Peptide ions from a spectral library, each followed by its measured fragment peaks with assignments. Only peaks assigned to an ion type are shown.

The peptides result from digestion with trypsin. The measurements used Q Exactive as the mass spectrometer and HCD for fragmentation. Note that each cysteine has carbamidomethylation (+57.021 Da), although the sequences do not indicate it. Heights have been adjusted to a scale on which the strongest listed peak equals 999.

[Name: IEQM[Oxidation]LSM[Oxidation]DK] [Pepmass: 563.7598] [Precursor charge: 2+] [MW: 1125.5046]
Peak m/z | RelativeIntensity | ion
:-: | :-: | :-:
129.102 | 341 | y1-H2O
130.087 | 153 | y1-NH3
147.112 | 285 | y1
215.139 | 999 | a2
243.133 | 452 | b2
262.138 | 188 | y2
345.176 | 131 | y3-CH4SO
371.192 | 157 | b3
409.174 | 219 | y3
432.209 | 348 | y4-CH4SO
433.689 | 265 | y7-H2O^2
496.206 | 641 | y4
545.289 | 309 | y5-CH4SO
609.291 | 435 | y5
692.327 | 276 | y6-CH4SO
756.321 | 184 | y6
820.386 | 293 | y7-CH4SO
884.383 | 168 | y7
949.424 | 259 | y8-CH4SO
Assignment confidence: very high

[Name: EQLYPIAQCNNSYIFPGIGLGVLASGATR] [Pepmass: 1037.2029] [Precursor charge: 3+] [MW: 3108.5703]
Peak m/z | RelativeIntensity | ion
:-: | :-: | :-:
120.081 | 231 | immonium F
136.076 | 339 | immonium Y
155.081 | 190 | PG internal
175.119 | 87 | y1
211.144 | 79 | PI internal
240.097 | 207 | b2-H2O
258.108 | 272 | b2
268.165 | 117 | PGI internal
302.149 | 104 | FPG internal
325.187 | 308 | PGIG internal
353.181 | 469 | b3-H2O
371.192 | 335 | b3
404.224 | 175 | y4
438.267 | 83 | PGIGL internal
491.257 | 188 | y5
506.260 | 86 | a4
516.245 | 118 | b4-H2O
534.256 | 185 | b4
562.293 | 292 | y6
634.868 | 375 | y14^2
675.378 | 404 | y7
708.402 | 144 | y15^2
744.388 | 82 | b6
774.445 | 176 | y8
831.465 | 653 | y9
944.552 | 184 | y10
1001.573 | 769 | y11
1171.682 | 141 | y13
1268.730 | 999 | y14
1415.801 | 288 | y15
Assignment confidence: very high

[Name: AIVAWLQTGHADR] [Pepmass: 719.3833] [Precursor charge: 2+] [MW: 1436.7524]
Peak m/z | RelativeIntensity | ion
:-: | :-: | :-:
110.071 | 165 | immonium H
157.133 | 683 | a2
159.091 | 310 | immonium W
171.112 | 76 | VA internal
175.119 | 328 | y1
185.128 | 999 | b2
230.128 | 64 | AW-CO internal
242.150 | 75 | LQ internal
258.123 | 197 | AW internal
284.196 | 733 | b3
290.145 | 65 | y2
327.239 | 65 | a4
355.233 | 317 | b4
357.190 | 151 | VAW internal
361.183 | 90 | y3
371.207 | 68 | AWL internal
428.228 | 119 | WLQ internal
449.231 | 77 | y8^2
498.235 | 84 | y4
513.316 | 64 | a5
541.311 | 100 | b5
555.260 | 247 | y5
577.788 | 108 | y10^2
656.308 | 409 | y6
766.359 | 107 | y7-H2O
767.342 | 166 | y7-NH3
784.367 | 736 | y7
897.452 | 923 | y8
1066.506 | 62 | y9-NH3
1083.529 | 718 | y9
1154.567 | 559 | y10
1253.635 | 198 | y11
Assignment confidence: very high

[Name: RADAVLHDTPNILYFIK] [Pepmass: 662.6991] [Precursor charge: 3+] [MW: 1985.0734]
Peak m/z | RelativeIntensity | ion
:-: | :-: | :-:
110.071 | 999 | immonium H
120.081 | 333 | immonium F
129.102 | 176 | y1-H2O
130.086 | 149 | y1-NH3
136.075 | 637 | immonium Y
147.113 | 295 | y1
199.181 | 200 | IL-CO internal
212.102 | 156 | PN internal
227.175 | 131 | IL internal
325.187 | 119 | PNI internal
439.727 | 271 | b8^2
490.246 | 152 | b9^2
513.280 | 202 | b5
595.799 | 287 | b11^2
598.364 | 120 | a6
626.360 | 382 | b6
652.343 | 253 | b12^2
708.892 | 202 | b13^2
790.400 | 119 | b14^2
Assignment confidence: very high